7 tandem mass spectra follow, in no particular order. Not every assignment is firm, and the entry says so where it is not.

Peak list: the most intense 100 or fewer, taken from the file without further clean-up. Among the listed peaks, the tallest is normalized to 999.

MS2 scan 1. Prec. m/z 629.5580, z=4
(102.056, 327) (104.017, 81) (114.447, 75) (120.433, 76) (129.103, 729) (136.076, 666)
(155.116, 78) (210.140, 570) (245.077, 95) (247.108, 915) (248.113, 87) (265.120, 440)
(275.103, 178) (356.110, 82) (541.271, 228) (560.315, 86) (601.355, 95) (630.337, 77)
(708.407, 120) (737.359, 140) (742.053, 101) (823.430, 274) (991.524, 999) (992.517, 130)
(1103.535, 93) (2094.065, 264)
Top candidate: EYEDEYSGRAPVKPADGSILYR
Estimated confidence: 60%
Competing matches: something unlisted (40%)
Marked peaks: 102.056 -> a1 | 136.076 -> imm Y | 245.077 -> int. ED | 265.120 -> a2 | 275.103 -> b2-H2O | 560.315 -> y10^2+ | 708.407 -> y6 | 823.430 -> y7 | 991.524 -> y9 | 1103.535 -> y20-NH3^2+ | 2094.065 -> y19

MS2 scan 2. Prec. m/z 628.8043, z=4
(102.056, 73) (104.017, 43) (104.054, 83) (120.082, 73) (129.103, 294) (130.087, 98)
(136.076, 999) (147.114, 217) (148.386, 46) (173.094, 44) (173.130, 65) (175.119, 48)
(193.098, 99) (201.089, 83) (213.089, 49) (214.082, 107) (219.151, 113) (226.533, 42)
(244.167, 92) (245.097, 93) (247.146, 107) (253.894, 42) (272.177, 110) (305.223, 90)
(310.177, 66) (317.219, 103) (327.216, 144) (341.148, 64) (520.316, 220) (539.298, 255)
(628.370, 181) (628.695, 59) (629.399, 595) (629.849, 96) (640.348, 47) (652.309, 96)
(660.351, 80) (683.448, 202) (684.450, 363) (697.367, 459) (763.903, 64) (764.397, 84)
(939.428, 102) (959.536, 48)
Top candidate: RLGPDTGYDSMNDEEIAKPLYK
Estimated confidence: 90%
Backbone bonds with an ion: 8 of 21
Marked peaks: 102.056 -> imm E | 104.054 -> imm M | 129.103 -> y1-H2O | 130.087 -> y1-NH3 | 136.076 -> imm Y | 147.114 -> y1 | 213.089 -> int. PD | 310.177 -> y2 | 327.216 -> b3 | 520.316 -> y4 | 539.298 -> b5 | 640.348 -> b6 | 660.351 -> y11^2+ | 697.367 -> b7

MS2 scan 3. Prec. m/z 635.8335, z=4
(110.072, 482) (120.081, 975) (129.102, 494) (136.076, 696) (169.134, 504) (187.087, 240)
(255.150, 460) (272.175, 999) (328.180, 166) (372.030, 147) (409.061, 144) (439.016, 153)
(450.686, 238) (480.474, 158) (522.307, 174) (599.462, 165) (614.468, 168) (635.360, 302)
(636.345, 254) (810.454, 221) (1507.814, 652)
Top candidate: WLPVDM[Oxidation]YIGGAEHAVLHLLYAR
Estimated confidence: 60%
Competing matches: something unlisted (40%)
Marked peaks: 110.072 -> imm H | 136.076 -> imm Y | 272.175 -> a2 | 522.307 -> y4 | 810.454 -> y15^2+

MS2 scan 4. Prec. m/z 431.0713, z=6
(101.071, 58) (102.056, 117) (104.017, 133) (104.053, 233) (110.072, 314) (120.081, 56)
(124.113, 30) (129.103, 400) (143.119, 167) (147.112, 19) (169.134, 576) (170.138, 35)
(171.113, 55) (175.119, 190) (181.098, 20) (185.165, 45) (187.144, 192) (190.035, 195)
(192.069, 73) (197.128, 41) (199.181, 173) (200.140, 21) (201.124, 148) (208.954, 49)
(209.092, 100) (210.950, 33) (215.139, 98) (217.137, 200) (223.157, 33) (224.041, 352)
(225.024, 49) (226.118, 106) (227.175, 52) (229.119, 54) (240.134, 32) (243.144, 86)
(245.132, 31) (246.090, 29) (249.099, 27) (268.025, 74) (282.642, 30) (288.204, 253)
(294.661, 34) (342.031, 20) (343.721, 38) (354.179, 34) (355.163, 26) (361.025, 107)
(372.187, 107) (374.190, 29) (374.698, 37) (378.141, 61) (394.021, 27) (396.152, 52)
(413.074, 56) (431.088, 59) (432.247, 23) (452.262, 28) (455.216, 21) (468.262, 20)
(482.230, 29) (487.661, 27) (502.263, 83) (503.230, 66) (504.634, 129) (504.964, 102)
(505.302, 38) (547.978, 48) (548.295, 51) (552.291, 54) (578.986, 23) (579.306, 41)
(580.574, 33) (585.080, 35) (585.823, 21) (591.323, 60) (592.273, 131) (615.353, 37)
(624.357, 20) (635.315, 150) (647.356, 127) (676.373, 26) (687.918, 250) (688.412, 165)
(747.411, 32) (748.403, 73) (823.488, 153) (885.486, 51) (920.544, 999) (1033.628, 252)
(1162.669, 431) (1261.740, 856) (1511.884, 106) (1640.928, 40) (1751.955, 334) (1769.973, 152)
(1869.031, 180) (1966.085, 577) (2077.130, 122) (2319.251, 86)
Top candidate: LMNKEPVEEHIVELPHRIELR
Estimated confidence: 99%
Backbone bonds with an ion: 15 of 20
Marked peaks: 102.056 -> imm E | 104.053 -> imm M | 110.072 -> imm H | 169.134 -> int. PV-CO | 170.138 -> int. PV-CO iso1 | 175.119 -> y1 | 197.128 -> int. PV | 201.124 -> int. VE-CO | 217.137 -> a2 | 229.119 -> int. VE | 243.144 -> int. NK | 245.132 -> b2 | 246.090 -> int. MN | 288.204 -> y2 | 343.721 -> y5^2+ | 354.179 -> int. NKE-H2O | 372.187 -> int. NKE | 378.141 -> int. EEH-H2O | 396.152 -> int. EEH | 452.262 -> y7-NH3^2+ | 455.216 -> int. EPVE | 503.230 -> int. MNKE | 504.634 -> y12^3+ | 504.964 -> y12^3+ iso1 | 505.302 -> y12^3+ iso2 | 592.273 -> int. PVEEH | 687.918 -> y11^2+ | 823.488 -> y6 | 885.486 -> y14^2+ | 920.544 -> y7 | 1033.628 -> y8 | 1162.669 -> y9 | 1261.740 -> y10 | 1511.884 -> y12 | 1640.928 -> y13 | 1751.955 -> y14-H2O | 1769.973 -> y14 | 1869.031 -> y15 | 1966.085 -> y16 | 2077.130 -> y17-H2O | 2319.251 -> y19-H2O

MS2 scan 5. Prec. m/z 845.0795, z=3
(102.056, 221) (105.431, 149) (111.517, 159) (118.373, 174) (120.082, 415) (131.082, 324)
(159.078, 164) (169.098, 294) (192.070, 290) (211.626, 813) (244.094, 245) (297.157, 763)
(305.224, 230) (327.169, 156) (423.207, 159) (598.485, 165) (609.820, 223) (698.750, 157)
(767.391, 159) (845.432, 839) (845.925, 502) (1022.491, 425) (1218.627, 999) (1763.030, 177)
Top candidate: SAPAQVEIEFNEPVEEGFHYIK
Estimated confidence: 60%
Competing matches: something unlisted (40%)
Marked peaks: 102.056 -> imm E | 120.082 -> imm F | 131.082 -> a2 | 159.078 -> b2 | 297.157 -> int. PAQ | 327.169 -> b4 | 609.820 -> y10^2+ | 1022.491 -> y8 | 1218.627 -> y10

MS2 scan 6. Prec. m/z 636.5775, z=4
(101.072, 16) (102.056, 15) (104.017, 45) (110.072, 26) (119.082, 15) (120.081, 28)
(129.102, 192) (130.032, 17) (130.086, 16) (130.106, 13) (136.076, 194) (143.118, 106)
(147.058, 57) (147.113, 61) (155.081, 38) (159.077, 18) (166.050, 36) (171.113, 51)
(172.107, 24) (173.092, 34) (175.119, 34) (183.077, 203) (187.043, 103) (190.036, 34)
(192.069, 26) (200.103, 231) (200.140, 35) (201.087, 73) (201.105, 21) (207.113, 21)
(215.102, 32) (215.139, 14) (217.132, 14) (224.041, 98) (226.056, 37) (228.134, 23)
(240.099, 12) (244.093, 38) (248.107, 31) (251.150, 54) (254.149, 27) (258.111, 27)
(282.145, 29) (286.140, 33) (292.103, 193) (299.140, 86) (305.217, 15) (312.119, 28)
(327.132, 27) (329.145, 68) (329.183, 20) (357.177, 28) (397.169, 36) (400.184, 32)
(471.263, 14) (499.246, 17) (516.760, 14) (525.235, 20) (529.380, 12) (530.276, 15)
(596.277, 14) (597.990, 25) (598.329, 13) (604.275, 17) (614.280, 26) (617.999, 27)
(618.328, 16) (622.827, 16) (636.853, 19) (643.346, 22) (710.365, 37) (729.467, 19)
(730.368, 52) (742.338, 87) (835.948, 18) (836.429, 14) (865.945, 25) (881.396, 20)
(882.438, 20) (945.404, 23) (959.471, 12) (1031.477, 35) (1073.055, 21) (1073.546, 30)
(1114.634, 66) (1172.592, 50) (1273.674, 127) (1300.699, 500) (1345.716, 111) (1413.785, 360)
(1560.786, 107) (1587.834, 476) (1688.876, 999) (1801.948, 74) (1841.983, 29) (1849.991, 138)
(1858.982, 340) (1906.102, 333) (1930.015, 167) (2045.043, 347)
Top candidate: AQEAVDAGITC[+71.0371]LGENRDAELLRK
Estimated confidence: 90%
Marked peaks: 101.072 -> imm Q | 102.056 -> imm E | 129.102 -> y1-H2O | 130.086 -> y1-NH3 | 130.106 -> y1-H2O iso1 | 143.118 -> int. AV-CO | 147.113 -> y1 | 171.113 -> int. AV | 172.107 -> a2 | 173.092 -> int. EA-CO | 183.077 -> b2-NH3 | 200.103 -> b2 | 200.140 -> y3-NH3^2+ | 201.087 -> int. EA | 201.105 -> b2 iso1 | 215.102 -> int. VD | 215.139 -> int. IT | 240.099 -> int. QE-H2O | 244.093 -> int. EN | 258.111 -> int. QE | 286.140 -> int. AVD | 312.119 -> b3-NH3 | 329.145 -> b3 | 357.177 -> int. AVDA | 400.184 -> b4 | 499.246 -> b5 | 529.380 -> y4 | 614.280 -> b6 | 729.467 -> y6 | 742.338 -> b8 | 835.948 -> y14-H2O^2+ | 836.429 -> y14-NH3^2+ | 1114.634 -> y9 | 1172.592 -> y21^2+ | 1300.699 -> y11 | 1413.785 -> y12 | 1587.834 -> y13 | 1688.876 -> y14 | 1801.948 -> y15 | 1858.982 -> y16 | 1930.015 -> y17 | 2045.043 -> y18

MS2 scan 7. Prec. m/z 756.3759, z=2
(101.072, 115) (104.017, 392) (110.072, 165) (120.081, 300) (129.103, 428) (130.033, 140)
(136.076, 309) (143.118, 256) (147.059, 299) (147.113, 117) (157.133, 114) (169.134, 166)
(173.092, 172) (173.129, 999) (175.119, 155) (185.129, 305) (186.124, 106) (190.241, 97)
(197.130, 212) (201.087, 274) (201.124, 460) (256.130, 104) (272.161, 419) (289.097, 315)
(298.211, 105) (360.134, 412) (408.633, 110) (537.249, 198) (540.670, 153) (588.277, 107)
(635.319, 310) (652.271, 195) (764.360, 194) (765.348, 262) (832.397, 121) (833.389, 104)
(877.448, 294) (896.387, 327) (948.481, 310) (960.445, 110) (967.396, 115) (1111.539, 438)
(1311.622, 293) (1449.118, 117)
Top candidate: SIAEYAIEC[+71.0371]SLNK
Estimated confidence: 90%
Marked peaks: 129.103 -> y1-H2O | 136.076 -> imm Y | 147.113 -> y1 | 173.129 -> a2 | 201.124 -> b2 | 272.161 -> b3 | 635.319 -> y5 | 764.360 -> y6 | 877.448 -> y7 | 948.481 -> y8 | 1111.539 -> y9 | 1311.622 -> y11

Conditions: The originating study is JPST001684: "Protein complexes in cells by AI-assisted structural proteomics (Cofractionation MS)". The sample comes from Bacillus subtilis subsp. subtilis str. 168. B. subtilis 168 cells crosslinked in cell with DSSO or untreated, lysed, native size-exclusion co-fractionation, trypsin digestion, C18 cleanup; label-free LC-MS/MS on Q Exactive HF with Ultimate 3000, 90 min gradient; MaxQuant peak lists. Digestion of the proteins employed trypsin.